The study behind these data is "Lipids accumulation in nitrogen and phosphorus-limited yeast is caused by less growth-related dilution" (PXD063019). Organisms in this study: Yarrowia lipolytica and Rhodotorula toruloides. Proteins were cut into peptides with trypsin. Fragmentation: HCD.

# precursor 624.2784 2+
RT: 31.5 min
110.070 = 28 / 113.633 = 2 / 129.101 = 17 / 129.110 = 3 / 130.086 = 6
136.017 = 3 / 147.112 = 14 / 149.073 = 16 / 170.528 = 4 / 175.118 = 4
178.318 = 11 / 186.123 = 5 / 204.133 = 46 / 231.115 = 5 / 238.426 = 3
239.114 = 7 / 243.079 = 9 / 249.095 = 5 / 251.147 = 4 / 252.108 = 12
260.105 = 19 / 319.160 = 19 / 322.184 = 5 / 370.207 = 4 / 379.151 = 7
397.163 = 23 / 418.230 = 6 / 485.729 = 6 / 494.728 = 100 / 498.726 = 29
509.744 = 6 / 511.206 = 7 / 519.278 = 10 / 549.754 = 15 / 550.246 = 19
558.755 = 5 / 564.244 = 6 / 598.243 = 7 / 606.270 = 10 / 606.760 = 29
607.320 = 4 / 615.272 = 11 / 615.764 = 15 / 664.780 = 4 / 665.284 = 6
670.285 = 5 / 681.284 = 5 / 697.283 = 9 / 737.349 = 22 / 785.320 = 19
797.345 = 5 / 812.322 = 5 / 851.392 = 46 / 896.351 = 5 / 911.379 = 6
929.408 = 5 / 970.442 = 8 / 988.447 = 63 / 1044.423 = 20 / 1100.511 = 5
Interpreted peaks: y_1 +K = 147.112 | y_2 +G = 204.133 | y_3 +D = 319.160 | y_4 +V = 418.230 | y_5 +T = 519.278 | y_7 +SM = 737.349 | y_8 +N = 851.392 | y_9 +H = 988.447 | y_9++ = 494.728 | y_10++ +Q = 558.755 | b_2 +MQ = 260.105 | b_3 +H = 397.163 | b_4 +N = 511.206 | b_5 +S = 598.243 | b_9 = 1044.423 | y_1-H2O = 129.101 | y_1-NH3 = 130.086 | y_2-H2O = 186.123 | y_9-H2O = 970.442 | y_9-H2O++ = 485.729 | y_10-H2O++ = 549.754 | y_10-NH3++ = 550.246 | b_2-NH3 = 243.079 | b_3-H2O = 379.151 | b_7-H2O = 812.322 | b_8-H2O = 911.379 | parent-H2O++ = 615.272 | parent-NH3++ = 615.764 | int(HN) = 252.108 | imm H = 110.070
Call: MQHNSMTVDGK
Probability correct: 0.99
PTMs: none
Monoisotopic mass: 1246.5434 Da
Mass error: -1.0 ppm
Share of listed intensity explained: 72%
Bond coverage: 10 of 10
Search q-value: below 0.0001
Measured neutral mass: 1246.542 Da
Residues the ladder does not order: none